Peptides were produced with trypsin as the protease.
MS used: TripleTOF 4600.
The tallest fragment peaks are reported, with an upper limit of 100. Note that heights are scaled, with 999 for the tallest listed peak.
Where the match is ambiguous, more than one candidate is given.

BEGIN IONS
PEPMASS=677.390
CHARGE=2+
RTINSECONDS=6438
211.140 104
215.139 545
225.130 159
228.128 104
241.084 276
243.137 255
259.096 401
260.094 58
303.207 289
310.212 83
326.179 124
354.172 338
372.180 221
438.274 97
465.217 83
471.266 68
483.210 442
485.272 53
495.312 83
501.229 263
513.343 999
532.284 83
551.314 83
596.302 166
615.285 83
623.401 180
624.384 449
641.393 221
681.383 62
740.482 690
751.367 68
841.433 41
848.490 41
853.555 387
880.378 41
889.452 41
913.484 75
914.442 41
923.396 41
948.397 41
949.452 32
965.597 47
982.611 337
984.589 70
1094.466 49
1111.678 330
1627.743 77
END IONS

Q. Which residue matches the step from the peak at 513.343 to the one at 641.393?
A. Gap of 128.050 observed, consistent with residue mass 128.059 for glutamine (Q).

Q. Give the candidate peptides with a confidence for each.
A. ELEEIVQPIVGK
How sure: confident
Alternatives: none

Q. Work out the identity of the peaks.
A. a2 = 215.139, int EE-18 = 241.084, b2 = 243.137, int EE = 259.096, y3 = 303.207, int PIV = 310.212, b3-18 = 354.172, b3 = 372.180, int IVQP = 438.274, b4-18 = 483.210, b4 = 501.229, y5 = 513.343, b5-18 = 596.302, y6-17 = 624.384, y6 = 641.393, y7 = 740.482, b7 = 841.433, y8 = 853.555, y9 = 982.611